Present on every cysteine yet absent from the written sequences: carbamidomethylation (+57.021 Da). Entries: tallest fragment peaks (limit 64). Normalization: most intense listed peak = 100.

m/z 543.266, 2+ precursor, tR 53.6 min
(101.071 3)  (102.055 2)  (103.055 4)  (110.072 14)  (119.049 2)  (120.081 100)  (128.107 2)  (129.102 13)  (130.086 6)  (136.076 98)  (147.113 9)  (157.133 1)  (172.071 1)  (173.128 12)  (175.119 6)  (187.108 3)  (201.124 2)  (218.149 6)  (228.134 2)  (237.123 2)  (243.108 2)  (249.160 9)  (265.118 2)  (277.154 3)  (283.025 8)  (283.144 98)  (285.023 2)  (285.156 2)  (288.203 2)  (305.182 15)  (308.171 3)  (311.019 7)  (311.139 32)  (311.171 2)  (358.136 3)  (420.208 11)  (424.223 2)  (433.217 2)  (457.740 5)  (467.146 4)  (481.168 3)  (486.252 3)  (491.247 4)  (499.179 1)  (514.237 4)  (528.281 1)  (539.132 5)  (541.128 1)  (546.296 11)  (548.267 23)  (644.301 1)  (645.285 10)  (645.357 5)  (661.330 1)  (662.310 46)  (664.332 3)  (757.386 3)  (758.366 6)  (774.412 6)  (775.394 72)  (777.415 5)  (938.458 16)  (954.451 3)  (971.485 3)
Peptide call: FYLNGADSAK 0.99
Intensity explained: 80%
Backbone bonds with an ion: 9 of 9
Species: Homo sapiens
Neutral mass: 1084.517 Da
Annotation: F immonium at 120.081, y1-H2O at 129.102, y1-NH3 at 130.086, Y immonium at 136.076, y1 at 147.113, internal NG at 172.071, y2-NH3 at 201.124, y2 at 218.149, internal LN at 228.134, y5-H2O 2+ at 237.123, internal NGA at 243.108, internal YL-CO at 249.160, internal YL at 277.154, a2 at 283.144, internal LNG at 285.156, y3 at 305.182, b2 at 311.139, internal NGAD at 358.136, y4 at 420.208, b3 at 424.223, y5 at 491.247, y6 at 548.267, y7-H2O at 644.301, y7-NH3 at 645.285, y7 at 662.310, y8-H2O at 757.386, y8-NH3 at 758.366, y8 at 775.394, y9 at 938.458

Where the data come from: Origin (species): Homo sapiens. Sample details: extract: depleted plasma, basic reversed-phase peptide fraction; fraction: 1. Tandem mass spectra were obtained by HCD.